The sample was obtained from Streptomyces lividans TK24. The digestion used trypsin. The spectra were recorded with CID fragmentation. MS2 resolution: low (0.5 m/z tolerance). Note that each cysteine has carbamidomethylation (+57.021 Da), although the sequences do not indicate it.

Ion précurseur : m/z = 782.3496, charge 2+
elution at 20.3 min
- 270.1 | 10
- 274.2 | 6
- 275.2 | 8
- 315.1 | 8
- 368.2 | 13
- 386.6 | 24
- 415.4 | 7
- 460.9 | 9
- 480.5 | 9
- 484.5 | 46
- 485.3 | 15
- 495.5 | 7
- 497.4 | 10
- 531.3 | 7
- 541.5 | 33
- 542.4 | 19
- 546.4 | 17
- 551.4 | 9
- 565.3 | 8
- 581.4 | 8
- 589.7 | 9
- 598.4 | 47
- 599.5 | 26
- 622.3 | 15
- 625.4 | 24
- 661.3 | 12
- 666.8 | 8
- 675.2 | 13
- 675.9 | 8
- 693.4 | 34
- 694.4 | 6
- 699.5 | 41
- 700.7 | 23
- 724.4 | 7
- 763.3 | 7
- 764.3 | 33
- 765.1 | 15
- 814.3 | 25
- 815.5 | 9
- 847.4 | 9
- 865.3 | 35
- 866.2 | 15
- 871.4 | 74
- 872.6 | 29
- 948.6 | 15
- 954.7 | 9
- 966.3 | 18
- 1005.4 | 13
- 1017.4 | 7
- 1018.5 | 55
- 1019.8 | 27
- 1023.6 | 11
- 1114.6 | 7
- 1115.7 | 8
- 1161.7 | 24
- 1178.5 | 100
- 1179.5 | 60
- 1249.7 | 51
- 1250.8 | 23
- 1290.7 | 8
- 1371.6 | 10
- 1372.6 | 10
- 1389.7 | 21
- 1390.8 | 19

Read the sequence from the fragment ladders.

From precursor m/z 782.3496 and charge 2+, the neutral mass comes to 1562.685 Da.

y series, reading in from the C-terminus, initial value water plus a proton (19.018):
y2 274.2: +255.2 = a gap that fits R + V (order open)
y4 484.5: +210.3 = a gap that fits L/I + P (order open)
y5 541.5: +57.0 = G
y6 598.4: +56.9 = G
y7 699.5: +101.1 = T
y8 814.3: +114.8 = D
y9 871.4: +57.1 = G
y10 1018.5: +147.1 = tentatively F, or M(+15.99)
y11 1178.5: +160.0 = C(+57.02)
y12 1249.7: +71.2 = A
Subtracting the last y ion from MH+: 314.0 = a gap that fits K/Q + W (order open)

Stepping through the b ions from the N-terminus, beginning from a proton (1.007):
b? 315.1: +314.1 = a gap that fits K/Q + W (order open)
b? 546.4: +231.3 = a gap that fits A + C(+57.02) (order open)
b? 693.4: +147.0 = tentatively F, or M(+15.99)
b? 865.3: +171.9 = a gap that fits A + T, or D + G (order open)
b? 966.3: +101.0 = T
b? 1023.6: +57.3 = G
b? 1290.7: +267.1 = a gap (residues unknown)
b? 1389.7: +99.0 = V
From the end of the b ladder to the whole peptide (MH+, less water): 156.0 = R

These singly charged ions give only part of the sequence: [314.1 Da]AC[147.0 Da]GDTGG[210.3 Da]VR.

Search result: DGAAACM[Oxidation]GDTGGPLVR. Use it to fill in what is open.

314.1: DGAA, 314.123 by calculation
147.0: M[Oxidation], 147.035 by calculation
210.3: PL, 210.137 by calculation
The whole peptide comes to 1562.682 Da, against 1562.685 measured.

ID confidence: very high
Peak assignments: 274.2 = y2+; 315.1 = b4+; 368.2 = b5-H2O+; 484.5 = y4+; 485.3 = y4+ isotope; 541.5 = y5+; 546.4 = b6+; 581.4 = y6-NH3+; 589.7 = y11++; 598.4 = y6+; 625.4 = y12++; 675.2 = b7-H2O+; 693.4 = b7+; 694.4 = b7+ isotope; 699.5 = y7+; 700.7 = y7+ isotope; 814.3 = y8+; 815.5 = y8+ isotope; 847.4 = b9-H2O+; 865.3 = b9+; 866.2 = b9+ isotope; 871.4 = y9+; 872.6 = y9+ isotope; 966.3 = b10+; 1005.4 = b11-H2O+; 1018.5 = y10+; 1023.6 = b11+; 1178.5 = y11+; 1179.5 = y11+ isotope; 1249.7 = y12+; 1250.8 = y12+ isotope; 1290.7 = b14+; 1371.6 = b15-H2O+; 1389.7 = b15+; 1390.8 = b15+ isotope